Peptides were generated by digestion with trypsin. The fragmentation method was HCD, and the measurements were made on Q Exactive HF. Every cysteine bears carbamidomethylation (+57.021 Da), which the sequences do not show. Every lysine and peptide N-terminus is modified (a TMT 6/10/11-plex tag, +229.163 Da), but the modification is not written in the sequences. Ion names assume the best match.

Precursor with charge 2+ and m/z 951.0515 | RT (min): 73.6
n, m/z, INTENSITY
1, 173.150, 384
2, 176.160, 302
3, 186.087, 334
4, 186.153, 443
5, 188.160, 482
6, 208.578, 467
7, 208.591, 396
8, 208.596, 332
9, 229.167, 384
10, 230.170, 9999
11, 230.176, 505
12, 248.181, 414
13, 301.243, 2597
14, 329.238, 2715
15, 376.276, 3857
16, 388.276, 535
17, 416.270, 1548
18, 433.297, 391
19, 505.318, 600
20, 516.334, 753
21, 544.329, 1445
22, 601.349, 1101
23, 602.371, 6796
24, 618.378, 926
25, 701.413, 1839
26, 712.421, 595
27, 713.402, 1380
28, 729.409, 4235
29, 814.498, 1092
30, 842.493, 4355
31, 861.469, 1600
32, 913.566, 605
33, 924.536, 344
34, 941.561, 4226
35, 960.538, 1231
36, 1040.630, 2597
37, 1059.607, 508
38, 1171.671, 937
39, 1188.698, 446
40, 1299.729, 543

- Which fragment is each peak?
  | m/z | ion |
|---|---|
| 186.087 | internal-QG |
| 230.170 | whole tag |
| 301.243 | a1 |
| 329.238 | b1 |
| 376.276 | y1 |
| 388.276 | a2 |
| 416.270 | b2 |
| 505.318 | y2 |
| 516.334 | a3 |
| 544.329 | b3 |
| 601.349 | b4 |
| 602.371 | y3 |
| 701.413 | a5 |
| 712.421 | y4-H2O |
| 713.402 | y4-NH3 |
| 729.409 | b5 |
| 814.498 | a6 |
| 842.493 | b6 |
| 861.469 | y5 |
| 913.566 | a7 |
| 924.536 | b7-NH3 |
| 941.561 | b7 |
| 960.538 | y6 |
| 1040.630 | b8 |
| 1059.607 | y7 |
| 1171.671 | b9 |
| 1299.729 | b10 |

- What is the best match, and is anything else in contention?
  VSQGQLVVMQPEK
Conf.: 99%
Alternatives: none found

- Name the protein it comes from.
  Protein disulfide-isomerase A4 (PDIA4, P13667), residues 350 to 362.